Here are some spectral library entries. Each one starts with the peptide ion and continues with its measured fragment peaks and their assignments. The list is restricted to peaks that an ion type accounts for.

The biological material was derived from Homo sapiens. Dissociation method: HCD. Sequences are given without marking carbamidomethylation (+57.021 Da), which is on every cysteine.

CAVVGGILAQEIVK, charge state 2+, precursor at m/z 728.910
(101.071) 44 [immonium Q]
(129.103) 278 [y1-H2O]
(130.086) 45 [y1-NH3]
(133.044) 88 [a1]
(147.113) 174 [y1]
(204.080) 527 [a2]
(228.134) 100 [internal GGI]
(232.075) 891 [b2]
(246.183) 35 [y2]
(256.167) 29 [internal VVG]
(303.148) 116 [a3]
(313.188) 38 [internal LAQ]
(331.144) 999 [b3]
(359.267) 41 [y3]
(442.229) 40 [internal LAQE]
(488.307) 53 [y4]
(616.370) 49 [y5]
(687.398) 105 [y6]
(800.482) 116 [y7]
(970.590) 51 [y9]
(1027.614) 303 [y10]
(1126.686) 167 [y11]
Assignment confidence: very high

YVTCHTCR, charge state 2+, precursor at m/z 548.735
(110.071) 97 [immonium H]
(112.087) 21 [immonium R-NH3]
(133.043) 31 [immonium C(cam)]
(136.075) 999 [immonium Y]
(158.092) 12 [y1-NH3]
(173.128) 28 [internal VT-CO]
(175.118) 115 [y1]
(201.123) 36 [internal VT]
(234.089) 11 [internal TC-CO]
(235.143) 823 [a2]
(239.113) 23 [internal HT]
(262.085) 64 [internal TC]
(263.138) 201 [b2]
(278.125) 51 [y4-H2O^2+]
(287.130) 101 [y4^2+]
(298.096) 34 [internal CH]
(318.124) 12 [y2-NH3]
(335.149) 72 [y2]
(346.174) 12 [b3-H2O]
(358.139) 27 [y5-H2O^2+]
(358.636) 25 [y5-NH3^2+]
(364.184) 24 [b3]
(367.146) 94 [y5^2+]
(399.144) 52 [internal TCH]
(408.663) 74 [y6-H2O^2+]
(417.670) 200 [y6^2+]
(436.195) 187 [y3]
(458.197) 32 [y7-H2O^2+]
(467.203) 76 [y7^2+]
(540.226) 29 [prec-NH3^2+]
(555.245) 24 [y4-H2O]
(556.232) 32 [y4-NH3]
(573.254) 295 [y4]
(733.284) 234 [y5]
(816.317) 36 [y6-H2O]
(817.309) 43 [y6-NH3]
(834.331) 745 [y6]
(933.404) 57 [y7]
Assignment confidence: very high

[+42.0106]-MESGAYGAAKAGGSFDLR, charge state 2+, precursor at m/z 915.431
(102.055) 241 [immonium E]
(104.053) 46 [immonium M]
(120.081) 117 [immonium F]
(136.076) 249 [immonium Y]
(146.064) 81 [a1]
(174.059) 261 [b1]
(175.119) 156 [y1]
(200.104) 49 [internal GAA]
(200.140) 52 [internal AK]
(207.113) 174 [internal AY-CO]
(216.098) 40 [internal SGA]
(235.108) 149 [internal AY]
(288.204) 999 [y2]
(292.129) 41 [internal GAY]
(303.102) 250 [b2]
(372.123) 104 [b3-H2O]
(429.144) 515 [b4-H2O]
(447.155) 362 [b4]
(518.192) 272 [b5]
(692.351) 42 [y14^2+]
(751.374) 244 [y7]
(764.379) 38 [y16^2+]
(822.414) 358 [y8]
(950.506) 171 [y9]
(1021.547) 204 [y10]
(1092.580) 95 [y11]
(1149.606) 321 [y12]
(1312.657) 122 [y13]
(1313.658) 145 [y13 isotope]
Assignment confidence: very high